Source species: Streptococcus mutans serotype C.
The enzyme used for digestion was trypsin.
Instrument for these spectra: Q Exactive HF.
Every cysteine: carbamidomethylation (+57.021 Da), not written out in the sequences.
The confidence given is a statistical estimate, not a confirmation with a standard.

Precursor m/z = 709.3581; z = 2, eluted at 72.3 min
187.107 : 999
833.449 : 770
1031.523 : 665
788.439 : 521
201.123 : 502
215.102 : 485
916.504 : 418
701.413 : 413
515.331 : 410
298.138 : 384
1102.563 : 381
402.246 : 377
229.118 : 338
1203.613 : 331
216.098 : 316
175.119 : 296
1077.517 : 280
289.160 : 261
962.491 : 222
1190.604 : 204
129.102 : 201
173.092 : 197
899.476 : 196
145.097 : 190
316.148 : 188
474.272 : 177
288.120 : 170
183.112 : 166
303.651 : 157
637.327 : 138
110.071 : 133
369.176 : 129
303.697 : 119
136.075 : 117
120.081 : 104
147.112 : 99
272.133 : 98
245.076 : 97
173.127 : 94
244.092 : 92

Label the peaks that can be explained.
175.12 = y1 +R, 289.16 = y2 +N, 402.25 = y3 +I, 515.33 = y4 +I, 701.41 = y5 +W, 788.44 = y6 +S, 916.50 = y7 +Q, 1031.52 = y8 +D, 1102.56 = y9 +A, 1203.61 = y10 +T, 215.10 = b2 +DV, 316.15 = b3 +T, 272.13 = y2-NH3, 899.48 = y7-NH3, 298.14 = b3-H2O, 369.18 = b4-H2O, 187.11 = a2, 145.10 = int(TA-CO), 173.09 = int(TA), 173.13 = int(VT-CO), 183.11 = int(VT-H2O), 201.12 = int(VT), 216.10 = int(QS), 244.09 = int(DQ), 288.12 = int(TAD)

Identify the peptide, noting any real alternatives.
- DVTADQSWIINR | 0.99